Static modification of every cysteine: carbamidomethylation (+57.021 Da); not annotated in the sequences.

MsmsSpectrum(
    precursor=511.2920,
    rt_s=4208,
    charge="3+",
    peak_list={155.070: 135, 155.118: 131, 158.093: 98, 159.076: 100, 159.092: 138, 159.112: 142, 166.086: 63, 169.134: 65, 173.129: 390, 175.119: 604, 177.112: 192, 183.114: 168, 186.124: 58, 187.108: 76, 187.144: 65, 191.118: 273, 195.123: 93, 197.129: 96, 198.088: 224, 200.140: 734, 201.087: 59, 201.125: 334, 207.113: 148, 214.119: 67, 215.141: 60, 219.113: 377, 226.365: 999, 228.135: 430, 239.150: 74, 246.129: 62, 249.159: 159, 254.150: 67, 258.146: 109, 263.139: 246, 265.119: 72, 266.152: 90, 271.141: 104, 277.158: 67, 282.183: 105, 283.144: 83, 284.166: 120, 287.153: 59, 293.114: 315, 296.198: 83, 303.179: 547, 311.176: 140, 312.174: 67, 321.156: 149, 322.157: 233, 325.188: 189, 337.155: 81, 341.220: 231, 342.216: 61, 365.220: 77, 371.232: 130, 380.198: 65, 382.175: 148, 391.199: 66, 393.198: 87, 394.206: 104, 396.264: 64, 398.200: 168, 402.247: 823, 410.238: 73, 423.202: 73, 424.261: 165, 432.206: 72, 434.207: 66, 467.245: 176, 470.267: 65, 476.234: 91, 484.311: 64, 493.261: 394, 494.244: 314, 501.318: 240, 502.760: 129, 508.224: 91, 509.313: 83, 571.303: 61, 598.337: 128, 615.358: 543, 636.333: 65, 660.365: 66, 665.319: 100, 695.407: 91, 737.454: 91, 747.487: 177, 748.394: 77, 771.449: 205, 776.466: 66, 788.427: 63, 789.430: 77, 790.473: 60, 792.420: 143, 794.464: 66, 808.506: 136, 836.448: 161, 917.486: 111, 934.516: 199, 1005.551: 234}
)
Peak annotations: {"y1": 175.12, "y3": 303.18, "y4": 402.25, "y5": 501.32, "y6": 615.36, "y7": 771.45, "y8": 934.52, "y9": 1005.55, "b2": 228.14, "b3": 341.22, "y1-NH3": 158.09, "y6-NH3": 598.34, "y8-NH3": 917.49, "b4-H2O": 410.24, "b5-H2O": 509.31, "a2": 200.14, "int(SVA)": 258.15, "int(LSVA)": 371.23, "int(AYK[Formyl])": 391.20, "int(YK[Formyl]N)": 434.21}
Top hit: NLLSVAYK[Formyl]NVVGAR - 90%
Chemical formula: C68H114N20O20
Theoretical neutral mass: 1530.8518 Da
Error: +1.5 ppm
Share of listed intensity explained: 34%
Precursor neutral mass: 1530.854 Da
Order not shown by the fragments: N1-L2, S4-V5, G12-A13

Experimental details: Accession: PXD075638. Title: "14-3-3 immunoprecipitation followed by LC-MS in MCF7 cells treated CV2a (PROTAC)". The sample comes from Homo sapiens. The study tests whether a molecular glue-based PROTAC (CV2a), linking a 14-3-3/ERα stabilizer to a VHL ligand, stabilizes the 14-3-3/ERα complex in cells. MCF7 cells were treated with vehicle (DMSO) or 10 µM CV2a for 6 or 24 h, and endogenous 14-3-3 was immunoprecipitated and its interactors were profiled by label-free LC-MS/MS. Conditions of this sample: strain: MCF7; material: cells; extract: pan-14-3-3 immunoprecipitation. The enzyme used for digestion was trypsin. Acquisition details: instrument Orbitrap Exploris 480, fragmentation HCD.